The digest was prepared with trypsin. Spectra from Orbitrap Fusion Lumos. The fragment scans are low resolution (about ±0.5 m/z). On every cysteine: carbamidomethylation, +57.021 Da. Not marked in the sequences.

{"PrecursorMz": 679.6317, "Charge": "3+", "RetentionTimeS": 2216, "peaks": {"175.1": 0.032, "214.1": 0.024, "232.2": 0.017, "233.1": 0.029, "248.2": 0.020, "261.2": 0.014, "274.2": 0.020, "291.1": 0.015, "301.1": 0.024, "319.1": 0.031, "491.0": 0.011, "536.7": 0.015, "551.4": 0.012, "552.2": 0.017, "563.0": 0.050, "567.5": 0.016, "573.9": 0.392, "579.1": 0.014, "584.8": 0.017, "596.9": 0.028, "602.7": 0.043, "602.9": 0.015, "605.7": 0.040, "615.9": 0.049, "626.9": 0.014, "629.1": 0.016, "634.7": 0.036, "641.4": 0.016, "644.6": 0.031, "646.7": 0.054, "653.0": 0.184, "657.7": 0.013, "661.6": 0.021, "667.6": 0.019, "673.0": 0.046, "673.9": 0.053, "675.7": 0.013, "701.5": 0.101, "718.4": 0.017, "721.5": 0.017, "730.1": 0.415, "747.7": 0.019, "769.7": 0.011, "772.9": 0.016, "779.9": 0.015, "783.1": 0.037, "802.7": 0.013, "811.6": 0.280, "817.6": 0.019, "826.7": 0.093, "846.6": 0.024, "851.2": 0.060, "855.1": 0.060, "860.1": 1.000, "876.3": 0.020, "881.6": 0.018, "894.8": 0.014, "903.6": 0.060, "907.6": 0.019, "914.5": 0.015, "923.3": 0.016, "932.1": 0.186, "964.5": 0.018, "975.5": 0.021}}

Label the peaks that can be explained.
214.1 b3-H2O+, 301.1 b4-H2O+, 319.1 b4+, 563.0 y13++, 573.9 y19+++, 605.7 b15-H2O++, 673.0 y15++, 673.9 precursor-H2O+++, 701.5 y16++, 730.1 y17++, 811.6 y18++, 860.1 y19++, 903.6 y20++, 932.1 y21++ or b22++, 975.5 y22++

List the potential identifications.
SSGSPYGGGYGSGGGSGGYGGRR
Probability correct: 99%
Not ruled out: nothing close